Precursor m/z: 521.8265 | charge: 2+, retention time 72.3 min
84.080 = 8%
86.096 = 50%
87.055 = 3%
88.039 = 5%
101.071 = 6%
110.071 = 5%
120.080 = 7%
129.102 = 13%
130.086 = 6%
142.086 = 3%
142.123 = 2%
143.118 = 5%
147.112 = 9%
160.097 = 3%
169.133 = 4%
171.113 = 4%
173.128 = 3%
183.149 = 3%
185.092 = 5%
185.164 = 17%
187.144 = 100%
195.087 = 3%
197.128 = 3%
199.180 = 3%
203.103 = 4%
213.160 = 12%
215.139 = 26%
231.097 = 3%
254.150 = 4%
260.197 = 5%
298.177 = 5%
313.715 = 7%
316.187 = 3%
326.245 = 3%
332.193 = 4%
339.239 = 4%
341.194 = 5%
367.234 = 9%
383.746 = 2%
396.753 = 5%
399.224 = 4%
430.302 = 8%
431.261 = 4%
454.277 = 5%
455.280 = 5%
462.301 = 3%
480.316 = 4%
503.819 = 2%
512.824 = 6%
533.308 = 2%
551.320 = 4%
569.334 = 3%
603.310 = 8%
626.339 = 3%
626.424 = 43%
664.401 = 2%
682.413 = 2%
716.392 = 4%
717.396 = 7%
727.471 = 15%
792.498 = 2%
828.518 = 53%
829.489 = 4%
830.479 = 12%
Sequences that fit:
1) TLTTPVGLIK, probability 99%
Molecular formula: C48H87N11O14 | Specificity: one end was not made by the enzyme | Order not fixed by the main ion series: T1-L2, P5-V6, G7-L8
Peaks accounted for: 84.08 = immonium K-NH3, 86.10 = immonium L/I, 129.10 = y1-H2O, 130.09 = y1-NH3, 143.12 = internal GL-CO, 147.11 = y1, 171.11 = internal GL, 185.09 = internal TT-H2O, 187.14 = a2, 197.13 = b2-H2O, 203.10 = internal TT, 215.14 = b2, 254.15 = internal PVG, 260.20 = y2, 298.18 = b3-H2O, 313.72 = y6^2+, 316.19 = b3, 367.23 = internal PVGL, 399.22 = b4-H2O, 430.30 = y4, 462.30 = y9-H2O^2+, 480.32 = internal PVGLI, 512.82 = p-H2O^2+, 626.42 = y6, 727.47 = y7, 828.52 = y8

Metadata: Sample species: Arabidopsis thaliana. Sample conditions: genotype: DCS2 overexpression (YFP tag); treatment: immunoprecipitation bait DCS2 (YFP tag). Protease: trypsin. Instrument and fragmentation method: Orbitrap Fusion, HCD.